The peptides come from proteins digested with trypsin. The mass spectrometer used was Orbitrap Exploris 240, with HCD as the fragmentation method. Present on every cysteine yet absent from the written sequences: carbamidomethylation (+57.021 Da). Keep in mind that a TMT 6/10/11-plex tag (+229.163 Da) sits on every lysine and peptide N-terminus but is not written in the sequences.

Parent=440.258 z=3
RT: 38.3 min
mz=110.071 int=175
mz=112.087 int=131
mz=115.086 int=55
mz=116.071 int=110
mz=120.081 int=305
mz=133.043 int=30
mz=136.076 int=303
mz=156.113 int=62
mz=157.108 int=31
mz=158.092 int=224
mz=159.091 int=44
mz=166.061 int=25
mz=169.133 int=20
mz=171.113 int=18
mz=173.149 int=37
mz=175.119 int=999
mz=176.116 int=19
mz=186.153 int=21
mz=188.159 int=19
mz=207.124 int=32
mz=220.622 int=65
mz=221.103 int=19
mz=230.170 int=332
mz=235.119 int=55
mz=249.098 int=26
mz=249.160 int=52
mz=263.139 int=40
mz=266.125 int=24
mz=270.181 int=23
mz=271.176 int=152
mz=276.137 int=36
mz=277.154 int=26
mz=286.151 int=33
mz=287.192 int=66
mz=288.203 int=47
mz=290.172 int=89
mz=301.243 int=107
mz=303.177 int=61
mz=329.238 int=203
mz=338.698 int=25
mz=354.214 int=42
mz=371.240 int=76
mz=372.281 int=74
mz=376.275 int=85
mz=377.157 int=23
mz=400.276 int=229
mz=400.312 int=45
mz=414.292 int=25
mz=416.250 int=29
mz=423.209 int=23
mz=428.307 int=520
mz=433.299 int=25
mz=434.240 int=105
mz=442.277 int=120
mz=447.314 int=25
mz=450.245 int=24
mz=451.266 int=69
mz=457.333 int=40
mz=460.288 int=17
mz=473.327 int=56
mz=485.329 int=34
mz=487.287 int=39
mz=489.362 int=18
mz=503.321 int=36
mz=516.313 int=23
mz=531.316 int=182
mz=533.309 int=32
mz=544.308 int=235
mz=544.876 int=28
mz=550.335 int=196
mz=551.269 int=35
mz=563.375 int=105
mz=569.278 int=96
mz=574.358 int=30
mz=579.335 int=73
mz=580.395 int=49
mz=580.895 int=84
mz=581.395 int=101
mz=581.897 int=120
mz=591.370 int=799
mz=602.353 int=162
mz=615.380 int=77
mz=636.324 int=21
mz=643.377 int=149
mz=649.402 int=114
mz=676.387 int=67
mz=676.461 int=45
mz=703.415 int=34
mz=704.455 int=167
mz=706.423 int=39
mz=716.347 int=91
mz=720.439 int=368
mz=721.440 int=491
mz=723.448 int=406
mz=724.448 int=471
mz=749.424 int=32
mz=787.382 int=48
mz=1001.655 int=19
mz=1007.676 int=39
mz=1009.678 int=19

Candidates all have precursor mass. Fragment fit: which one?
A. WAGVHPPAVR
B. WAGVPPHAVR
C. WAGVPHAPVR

Best fit: C
Matched ions (b and y): 8 for A, 9 for B and 11 for C.

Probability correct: 99%
Ion assignments: Imm-H = 110.07; Imm-R-NH3 = 112.09; y1-H2O = 157.11; y1-NH3 = 158.09; Imm-W = 159.09; y1 = 175.12; cleaved tag = 230.17; y5²⁺ = 290.17; y6²⁺ = 338.70; y3-NH3 = 354.21; y3 = 371.24; b1 = 416.25; y4 = 442.28; b2 = 487.29; a3 = 516.31; b3 = 544.31; y5 = 579.34; a4 = 615.38; b4 = 643.38; y6 = 676.39
Looks chimeric with: GLMAFEHQR/3 at m/z 439.90, with y2 = 303.18; b2 = 400.28; b3 = 531.32; y4 = 569.28; b4 = 602.35; y5 = 716.35; b5 = 749.42; y6 = 787.38